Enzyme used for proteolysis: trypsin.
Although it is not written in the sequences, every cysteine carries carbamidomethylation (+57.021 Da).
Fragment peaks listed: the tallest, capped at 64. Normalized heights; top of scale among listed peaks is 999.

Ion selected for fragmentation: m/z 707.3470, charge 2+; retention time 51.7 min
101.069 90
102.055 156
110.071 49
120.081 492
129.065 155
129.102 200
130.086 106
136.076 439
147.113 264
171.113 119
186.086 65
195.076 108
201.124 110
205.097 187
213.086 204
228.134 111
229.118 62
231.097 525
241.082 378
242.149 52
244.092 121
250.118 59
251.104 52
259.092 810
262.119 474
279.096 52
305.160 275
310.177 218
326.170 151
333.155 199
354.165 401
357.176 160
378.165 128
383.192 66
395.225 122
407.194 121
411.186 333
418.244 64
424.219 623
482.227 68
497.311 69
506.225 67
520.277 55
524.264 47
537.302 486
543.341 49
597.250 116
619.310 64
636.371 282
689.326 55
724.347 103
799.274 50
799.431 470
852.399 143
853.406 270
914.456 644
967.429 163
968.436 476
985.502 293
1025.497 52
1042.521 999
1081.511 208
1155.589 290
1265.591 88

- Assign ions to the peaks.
  y9 = 1042.52, b2 = 259.09, y7 = 914.46, y3 = 424.22, a2 = 231.10, y4 = 537.30, y6 = 799.43, Imm-Y = 136.08, b3-H2O = 354.17, b2-H2O = 241.08, b4-H2O = 411.19, y8 = 985.50, y5 = 636.37, y1 = 147.11, y2 = 310.18, y1-H2O = 129.10, internal LGAD = 357.18, a1 = 102.06, internal GA = 129.07, internal DYV = 378.17, y3-NH3 = 407.19, internal GAD = 244.09, internal LG = 171.11, b6-H2O = 597.25, internal IN = 228.13, y1-NH3 = 130.09, internal GA-CO = 101.07, b5-H2O = 482.23, y4-NH3 = 520.28, internal DY-CO = 251.10, y9-NH3 = 1025.50, internal LGA = 242.15, internal DY = 279.10

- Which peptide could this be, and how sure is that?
  EELGADYVINYK (0.99)
Apparently also in the isolation window: FGGALDGAAEEFTK, 2+, precursor 706.84. Ions: b2 = 205.10, b3 = 262.12, b4 = 333.16, b8 = 689.33, y6 = 724.35